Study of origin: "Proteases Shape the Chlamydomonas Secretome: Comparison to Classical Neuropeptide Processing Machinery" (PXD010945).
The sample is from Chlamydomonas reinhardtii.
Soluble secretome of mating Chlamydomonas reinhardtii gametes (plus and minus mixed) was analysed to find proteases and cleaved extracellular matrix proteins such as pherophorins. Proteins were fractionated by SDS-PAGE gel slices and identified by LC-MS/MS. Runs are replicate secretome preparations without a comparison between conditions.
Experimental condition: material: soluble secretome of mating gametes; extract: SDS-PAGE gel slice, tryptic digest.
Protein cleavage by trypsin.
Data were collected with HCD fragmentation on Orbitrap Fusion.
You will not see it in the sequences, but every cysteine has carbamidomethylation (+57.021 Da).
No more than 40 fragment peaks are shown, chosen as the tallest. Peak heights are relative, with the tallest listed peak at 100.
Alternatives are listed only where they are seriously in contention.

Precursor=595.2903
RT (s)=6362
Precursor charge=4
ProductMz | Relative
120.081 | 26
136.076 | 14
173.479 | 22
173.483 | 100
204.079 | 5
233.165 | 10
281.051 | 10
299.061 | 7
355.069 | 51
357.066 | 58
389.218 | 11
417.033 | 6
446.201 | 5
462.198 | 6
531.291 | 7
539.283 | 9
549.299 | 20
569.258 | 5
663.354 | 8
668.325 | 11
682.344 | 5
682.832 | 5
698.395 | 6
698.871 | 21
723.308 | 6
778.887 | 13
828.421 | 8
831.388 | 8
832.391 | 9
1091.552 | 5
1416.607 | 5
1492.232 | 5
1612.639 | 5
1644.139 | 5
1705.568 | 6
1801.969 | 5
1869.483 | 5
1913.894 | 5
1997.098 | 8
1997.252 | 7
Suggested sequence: FADAGFNVCAIDPFHGKPWTK [probable, 90%]
Mods: only the fixed ones
Formula: C111H156N28O29S
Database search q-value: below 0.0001
Protein match: Dienelactone hydrolase domain-containing protein (CHLRE_16g679800v5, A0A2K3CV50)
Protein positions: 63-83
Order not fixed by the main ion series: F1-D3, A4-G5, F6-N7, I11-D12, P13-K17, P18-K21
Marked peaks: 120.081 -> Imm-F, 462.198 -> b5, 531.291 -> y4, 549.299 -> y9(2+), 663.354 -> y11(2+), 682.344 -> y18(3+), 698.395 -> y6-H2O, 698.871 -> y12(2+), 723.308 -> b7, 778.887 -> y13(2+), 828.421 -> y14(2+)